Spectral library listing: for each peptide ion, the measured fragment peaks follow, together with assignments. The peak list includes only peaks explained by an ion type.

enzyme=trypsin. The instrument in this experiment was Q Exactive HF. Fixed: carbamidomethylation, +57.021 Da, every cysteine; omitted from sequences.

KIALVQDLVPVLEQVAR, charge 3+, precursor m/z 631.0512
169.13 <37.0> internal VP-28, 175.12 <5.5> y1, 197.13 <19.8> internal VP, 343.16 <5.0> internal VQD, 384.73 <6.0> b7(2+), 426.31 <7.3> b4,
456.27 <20.2> y8(2+), 473.28 <16.1> y4, 525.38 <7.0> b5, 602.33 <21.6> y5, 715.41 <49.0> y6, 768.46 <45.5> b7,
814.48 <9.3> y7, 881.55 <21.9> b8, 911.53 <100.0> y8
Confidence in the match: 0.99